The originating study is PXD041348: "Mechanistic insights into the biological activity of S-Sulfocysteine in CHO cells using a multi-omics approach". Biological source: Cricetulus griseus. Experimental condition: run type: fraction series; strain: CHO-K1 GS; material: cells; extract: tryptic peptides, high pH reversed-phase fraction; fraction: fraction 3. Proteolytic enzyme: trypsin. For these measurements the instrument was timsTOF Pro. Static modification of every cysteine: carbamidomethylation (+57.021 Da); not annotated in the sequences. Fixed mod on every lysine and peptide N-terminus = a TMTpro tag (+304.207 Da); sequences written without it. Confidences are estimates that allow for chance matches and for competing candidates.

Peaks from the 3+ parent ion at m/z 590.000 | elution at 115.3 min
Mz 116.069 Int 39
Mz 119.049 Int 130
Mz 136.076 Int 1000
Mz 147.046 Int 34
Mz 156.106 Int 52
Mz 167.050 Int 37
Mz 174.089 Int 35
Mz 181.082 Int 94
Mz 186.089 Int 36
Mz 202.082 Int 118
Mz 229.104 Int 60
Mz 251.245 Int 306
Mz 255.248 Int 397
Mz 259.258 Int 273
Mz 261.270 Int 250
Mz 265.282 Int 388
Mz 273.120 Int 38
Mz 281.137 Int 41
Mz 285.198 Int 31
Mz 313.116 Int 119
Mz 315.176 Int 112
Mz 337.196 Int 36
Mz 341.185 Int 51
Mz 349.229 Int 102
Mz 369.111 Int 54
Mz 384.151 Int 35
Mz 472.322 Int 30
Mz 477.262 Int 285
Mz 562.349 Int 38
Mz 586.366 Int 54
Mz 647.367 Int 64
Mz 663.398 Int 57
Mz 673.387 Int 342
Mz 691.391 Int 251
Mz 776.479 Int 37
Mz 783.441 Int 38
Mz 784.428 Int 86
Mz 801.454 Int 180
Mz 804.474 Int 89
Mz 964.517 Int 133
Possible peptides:
1) GDLTLYQSNAILR (85%)
2) GDITLYQSNAILR (15%)
These differ only by I and L, which have the same mass.
Molecular formula: C72[13C]7H131N19[15N]2O24 | Monoisotopic mass: 1766.9851 Da | Precursor neutral mass: 1766.978 Da | Stretches of unproven order: G1-D2, L3-T4, Q7-S8, A10-R13
Ion assignments, taking the likeliest candidate: 136.076 imm Y, 477.262 b2+, 691.391 b4+, 801.454 y7+, 964.517 y8+, 202.082 int SN, 804.474 b5+, 784.428 y7-NH3+, 663.398 a4+, 586.366 y5+, 273.120 int SNA, 783.441 y7-H2O+, 562.349 a3+, 776.479 a5+, 472.322 y4+